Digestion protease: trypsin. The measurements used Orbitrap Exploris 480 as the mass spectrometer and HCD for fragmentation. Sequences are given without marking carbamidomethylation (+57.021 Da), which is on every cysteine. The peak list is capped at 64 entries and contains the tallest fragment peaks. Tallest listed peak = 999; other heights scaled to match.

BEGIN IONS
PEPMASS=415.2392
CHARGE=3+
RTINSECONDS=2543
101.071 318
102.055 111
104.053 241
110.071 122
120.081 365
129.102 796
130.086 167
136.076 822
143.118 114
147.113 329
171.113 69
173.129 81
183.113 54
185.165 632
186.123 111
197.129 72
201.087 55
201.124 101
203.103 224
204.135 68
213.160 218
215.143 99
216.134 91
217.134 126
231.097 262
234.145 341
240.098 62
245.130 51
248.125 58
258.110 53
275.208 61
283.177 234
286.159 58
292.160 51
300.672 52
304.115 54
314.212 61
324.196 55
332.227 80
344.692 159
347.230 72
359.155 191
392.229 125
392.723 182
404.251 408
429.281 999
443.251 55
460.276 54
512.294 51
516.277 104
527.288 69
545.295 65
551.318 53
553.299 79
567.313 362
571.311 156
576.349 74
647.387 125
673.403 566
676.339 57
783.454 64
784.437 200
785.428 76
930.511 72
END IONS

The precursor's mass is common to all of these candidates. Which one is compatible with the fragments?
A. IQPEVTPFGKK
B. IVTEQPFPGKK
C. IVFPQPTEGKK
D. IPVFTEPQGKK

IVTEQPFPGKK, labeled B. For the b and y ions, the match counts are 5 for A, 13 for B, 6 for C and 4 for D.

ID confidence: confident, 99%
Annotation:
429.281	y_4
129.102	y_1-H2O
185.165	a_2
673.403	y_6
120.081	immonium F
147.113	y_1
101.071	immonium Q
283.177	int PGK
213.160	b_2
784.437	y_7-NH3
359.155	int TEQ
392.723	y_7-NH3²⁺
130.086	y_1-NH3
571.311	b_5
102.055	immonium E
516.277	y_9²⁺
215.143	y_4²⁺
332.227	y_3
553.299	b_5-H2O
576.349	y_5
930.511	y_8
314.212	b_3
275.208	y_2
443.251	b_4
Likely co-fragmented peptide: IKSESMYGLSK (3+, m/z 414.88): y_2 234.145, y_3 347.230, y_4 404.251, b_5 545.295, y_5 567.313